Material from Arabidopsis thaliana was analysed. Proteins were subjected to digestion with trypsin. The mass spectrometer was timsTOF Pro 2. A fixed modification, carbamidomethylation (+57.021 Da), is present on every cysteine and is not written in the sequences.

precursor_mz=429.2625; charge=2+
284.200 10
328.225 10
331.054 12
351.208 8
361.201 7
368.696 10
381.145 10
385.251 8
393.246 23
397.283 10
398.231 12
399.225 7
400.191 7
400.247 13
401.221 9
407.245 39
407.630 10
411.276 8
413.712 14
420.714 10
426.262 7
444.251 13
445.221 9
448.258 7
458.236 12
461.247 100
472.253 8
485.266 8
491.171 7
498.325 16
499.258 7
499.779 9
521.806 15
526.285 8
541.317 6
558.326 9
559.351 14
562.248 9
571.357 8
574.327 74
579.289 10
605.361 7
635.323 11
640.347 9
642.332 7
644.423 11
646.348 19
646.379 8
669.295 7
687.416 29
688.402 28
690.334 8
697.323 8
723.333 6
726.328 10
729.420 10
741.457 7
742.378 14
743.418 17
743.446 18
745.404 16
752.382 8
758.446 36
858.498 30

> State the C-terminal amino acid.
Arginine [R].

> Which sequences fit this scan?
VAIITGGAR, 95%

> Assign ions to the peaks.
* 461.247 = y(5)
* 574.327 = y(6)
* 758.446 = y(8)
* 687.416 = y(7)
* 498.325 = b(5)
* 328.225 = int(IIT)
* 397.283 = b(4)
* 284.200 = b(3)

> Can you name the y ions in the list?
y5, y6, y7 and y8.

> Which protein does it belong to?
Short-chain dehydrogenase reductase ATA1 (TA1, Q9M1K9), residues 12 to 20 (other genes whose proteins hold it: 1).